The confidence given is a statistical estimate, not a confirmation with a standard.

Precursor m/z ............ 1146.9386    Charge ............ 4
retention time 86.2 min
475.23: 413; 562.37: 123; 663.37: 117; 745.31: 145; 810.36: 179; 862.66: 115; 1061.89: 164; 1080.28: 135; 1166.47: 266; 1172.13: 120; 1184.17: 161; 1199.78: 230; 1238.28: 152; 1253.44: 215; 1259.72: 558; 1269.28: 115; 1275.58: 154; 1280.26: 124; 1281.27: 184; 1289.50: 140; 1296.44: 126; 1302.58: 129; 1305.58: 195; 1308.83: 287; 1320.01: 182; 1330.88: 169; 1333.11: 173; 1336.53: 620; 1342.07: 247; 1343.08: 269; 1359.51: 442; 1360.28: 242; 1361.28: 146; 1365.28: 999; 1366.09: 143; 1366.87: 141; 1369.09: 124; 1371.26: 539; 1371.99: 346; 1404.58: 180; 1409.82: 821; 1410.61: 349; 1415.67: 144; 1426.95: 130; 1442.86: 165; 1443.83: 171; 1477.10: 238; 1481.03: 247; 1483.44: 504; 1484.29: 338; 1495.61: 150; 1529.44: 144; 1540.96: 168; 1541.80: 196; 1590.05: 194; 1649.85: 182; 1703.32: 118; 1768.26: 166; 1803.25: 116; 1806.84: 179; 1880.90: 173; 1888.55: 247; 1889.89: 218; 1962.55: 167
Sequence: (-17.03)-QSGSEC(+57.02)IC(+57.02)MSPEEDC(+57.02)SHHSEDLC(+57.02)VFDTDSNDYFTSPAC(+57.02)K
How sure: very likely, 90%
PTMs: cyclisation to pyroglutamate on the N-terminus, carbamidomethylation on C6, carbamidomethylation on C8, carbamidomethylation on C15, carbamidomethylation on C23 and carbamidomethylation on C38; Molecular formula: C185H270N50O75S6; Calculated monoisotopic mass: 4583.7175 Da; Precursor error: +1.7 ppm; Share of listed intensity explained: 30%; Source protein: Complement component C6 (C6, P13671)
Peaks accounted for: {"y4": 475.23, "y5": 562.37, "y6": 663.37, "y7": 810.36, "y11": 1289.50, "y12": 1404.58, "y34³⁺": 1371.99, "b7": 745.31, "b22²⁺": 1280.26, "b24²⁺": 1409.82, "b25²⁺": 1483.44, "b26²⁺": 1540.96, "b31²⁺": 1806.84, "b32²⁺": 1888.55, "b34³⁺": 1342.07, "b35³⁺": 1371.26}

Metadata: The sample was sourced from Homo sapiens. Sample conditions: material: blood plasma, immunodepleted of 14 abundant proteins. Digest: trypsin. Spectra were recorded on LTQ Orbitrap Elite using CID fragmentation. Fragment m/z values are accurate only to about 0.5.